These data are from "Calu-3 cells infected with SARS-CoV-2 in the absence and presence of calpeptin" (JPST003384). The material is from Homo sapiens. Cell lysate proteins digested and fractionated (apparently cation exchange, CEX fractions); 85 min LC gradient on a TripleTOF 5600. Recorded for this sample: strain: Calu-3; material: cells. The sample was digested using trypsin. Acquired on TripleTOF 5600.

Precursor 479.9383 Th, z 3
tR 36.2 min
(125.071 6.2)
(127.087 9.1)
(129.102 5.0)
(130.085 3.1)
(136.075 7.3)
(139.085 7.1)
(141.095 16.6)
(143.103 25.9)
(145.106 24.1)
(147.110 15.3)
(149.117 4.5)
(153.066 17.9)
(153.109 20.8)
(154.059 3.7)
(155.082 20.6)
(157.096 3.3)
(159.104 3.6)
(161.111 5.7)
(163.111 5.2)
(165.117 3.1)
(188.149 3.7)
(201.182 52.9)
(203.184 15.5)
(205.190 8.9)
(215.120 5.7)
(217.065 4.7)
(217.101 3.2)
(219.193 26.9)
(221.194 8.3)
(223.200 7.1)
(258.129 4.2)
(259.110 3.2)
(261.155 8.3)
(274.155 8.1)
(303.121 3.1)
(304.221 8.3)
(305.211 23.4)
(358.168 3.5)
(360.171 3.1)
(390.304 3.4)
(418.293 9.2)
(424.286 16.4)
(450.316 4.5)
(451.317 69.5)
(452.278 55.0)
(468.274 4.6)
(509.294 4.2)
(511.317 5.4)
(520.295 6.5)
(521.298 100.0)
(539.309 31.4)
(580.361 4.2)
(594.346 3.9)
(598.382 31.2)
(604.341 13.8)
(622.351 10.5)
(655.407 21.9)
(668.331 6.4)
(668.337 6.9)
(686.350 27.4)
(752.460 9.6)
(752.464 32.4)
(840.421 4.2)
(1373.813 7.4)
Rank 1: (itraq8)-FSM(ox)PGFK(itraq8) - 0.99
Molecular formula: C53[13C]14H104N14[15N]2O16S; Intensity explained: 49%; Cleavages seen: 6 of 6; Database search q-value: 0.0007; Taxon: Homo sapiens
Marked peaks: internal-PG-CO = 127.087; internal-PG = 155.082; whole tag = 305.211; a1 = 424.286; y1 = 451.317; b1 = 452.278; a2 = 511.317; b2-H2O = 521.298; b2 = 539.309; y2 = 598.382; b3-CH4SO = 622.351; y3 = 655.407; b3-H2O = 668.337; b3 = 686.350; y4 = 752.460; b5 = 840.421